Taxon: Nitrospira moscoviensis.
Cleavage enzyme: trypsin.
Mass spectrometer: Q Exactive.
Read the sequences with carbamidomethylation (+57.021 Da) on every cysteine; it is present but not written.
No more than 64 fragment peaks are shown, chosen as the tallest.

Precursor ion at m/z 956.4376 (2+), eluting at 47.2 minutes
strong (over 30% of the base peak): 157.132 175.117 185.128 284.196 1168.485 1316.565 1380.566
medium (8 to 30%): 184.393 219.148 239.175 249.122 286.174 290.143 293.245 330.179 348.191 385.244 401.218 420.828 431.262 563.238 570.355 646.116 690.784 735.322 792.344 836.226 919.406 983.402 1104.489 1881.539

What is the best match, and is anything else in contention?
AIVFTPDGQTM[Oxidation]ATGSEDR (prob. 99%)

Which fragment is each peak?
{"y_1+": 175.12, "y_2+": 290.14, "y_5+": 563.24, "y_7+": 735.32, "y_9+": 983.40, "y_11+": 1168.49, "y_13+": 1380.57, "y_13++": 690.78, "b_2+": 185.13, "b_3+": 284.20, "b_4+": 431.26, "y_9-CH4SO+": 919.41, "y_11-CH4SO+": 1104.49, "y_13-CH4SO+": 1316.57, "a_2+": 157.13, "int(FT)": 249.12, "int(VFT-H2O)": 330.18, "int(VFT)": 348.19}

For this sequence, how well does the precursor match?
The calculated m/z equals 956.4413; accordingly, the error equals -3.8 ppm.

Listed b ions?
b2, b3 and b4.